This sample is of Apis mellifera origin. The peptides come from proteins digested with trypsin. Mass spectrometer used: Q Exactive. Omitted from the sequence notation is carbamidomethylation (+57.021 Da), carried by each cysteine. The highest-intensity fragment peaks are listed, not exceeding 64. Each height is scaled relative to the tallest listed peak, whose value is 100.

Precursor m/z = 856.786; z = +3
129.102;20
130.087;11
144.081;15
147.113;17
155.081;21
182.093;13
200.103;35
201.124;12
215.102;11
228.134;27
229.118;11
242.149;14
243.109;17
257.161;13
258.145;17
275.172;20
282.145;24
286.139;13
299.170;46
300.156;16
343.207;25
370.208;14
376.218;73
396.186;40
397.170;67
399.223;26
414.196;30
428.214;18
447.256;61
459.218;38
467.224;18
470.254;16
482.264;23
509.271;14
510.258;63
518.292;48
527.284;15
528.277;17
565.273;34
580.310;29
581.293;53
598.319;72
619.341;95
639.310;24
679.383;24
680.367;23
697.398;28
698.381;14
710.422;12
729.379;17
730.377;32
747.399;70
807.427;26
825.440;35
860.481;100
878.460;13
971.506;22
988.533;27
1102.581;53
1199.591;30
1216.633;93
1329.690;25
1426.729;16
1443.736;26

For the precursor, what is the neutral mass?
The neutral mass is 2567.336 Da, from (m/z − 1.00728) × 3.

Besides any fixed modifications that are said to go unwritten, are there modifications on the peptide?
No, nothing to report.

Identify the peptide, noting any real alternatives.
1. QAVDIAVQATQNLNNQLQTAATQK	confident, 99%

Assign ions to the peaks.
129.102 -> y1-H2O, 130.087 -> y1-NH3, 147.113 -> y1, 182.093 -> b2-H2O, 200.103 -> b2, 201.124 -> int(DI-CO), 215.102 -> int(VD), 228.134 -> int(VQ), 229.118 -> int(DI), 242.149 -> int(QL), 243.109 -> int(QN), 257.161 -> y2-H2O, 258.145 -> y2-NH3, 275.172 -> y2, 282.145 -> b3-NH3, 286.139 -> int(AVD), 299.170 -> b3, 300.156 -> int(DIA), 370.208 -> int(QLQ), 376.218 -> y3, 396.186 -> b4-H2O, 397.170 -> b4-NH3, 399.223 -> int(AVDI), 414.196 -> b4, 447.256 -> y4, 509.271 -> b5-H2O, 510.258 -> b5-NH3, 518.292 -> y5, 527.284 -> b5, 580.310 -> b6-H2O, 581.293 -> b6-NH3, 598.319 -> b6, 619.341 -> y6, 679.383 -> b7-H2O, 680.367 -> b7-NH3, 729.379 -> y7-H2O, 730.377 -> y7-NH3, 747.399 -> y7, 807.427 -> b8-H2O, 825.440 -> b8, 860.481 -> y8, 878.460 -> b9-H2O, 971.506 -> y9-NH3, 988.533 -> y9, 1102.581 -> y10, 1199.591 -> y11-NH3, 1216.633 -> y11, 1426.729 -> y13-NH3, 1443.736 -> y13